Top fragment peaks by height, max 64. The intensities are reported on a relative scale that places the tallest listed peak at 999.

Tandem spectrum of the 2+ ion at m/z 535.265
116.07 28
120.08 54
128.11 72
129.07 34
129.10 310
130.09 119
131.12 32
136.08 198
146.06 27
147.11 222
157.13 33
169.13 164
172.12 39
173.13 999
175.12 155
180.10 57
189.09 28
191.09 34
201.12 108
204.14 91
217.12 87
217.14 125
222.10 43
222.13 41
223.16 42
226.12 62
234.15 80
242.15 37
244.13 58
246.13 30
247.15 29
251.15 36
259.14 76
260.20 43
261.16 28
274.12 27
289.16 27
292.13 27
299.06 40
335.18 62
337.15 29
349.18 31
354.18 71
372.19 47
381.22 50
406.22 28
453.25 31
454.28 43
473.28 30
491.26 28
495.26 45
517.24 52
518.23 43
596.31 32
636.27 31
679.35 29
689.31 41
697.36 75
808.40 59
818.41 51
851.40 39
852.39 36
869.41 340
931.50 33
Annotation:
y1 147.11
y2 234.15
y3 381.22
y4 495.26
y5 596.31
y6 697.36
y8 869.41
b2 201.12
b7 689.31
y1-H2O 129.10
y1-NH3 130.09
y2-NH3 217.12
y6-H2O 679.35
y8-H2O 851.40
y8-NH3 852.39
a2 173.13
Imm-F 120.08
Suggested sequence: SIGDTTNFSK
Estimated probability: 99%
Alternatives: none in contention
Calculated monoisotopic mass: 1068.5088 Da; Share of listed intensity explained: 52%; Bonds covered: 7 of 9; Source protein: E1 ubiquitin-activating enzyme (A0A8R2AJ07); Order taken from the database: S1-I2, G3-D4

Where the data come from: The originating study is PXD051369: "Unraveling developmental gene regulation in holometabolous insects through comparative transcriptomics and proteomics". The sample was obtained from Bombyx mori. Sample conditions: material: whole animal; time: egg, freshly laid (white); stage: egg. The digest was prepared with trypsin. Spectra were acquired by HCD fragmentation; the instrument was Orbitrap Exploris 480.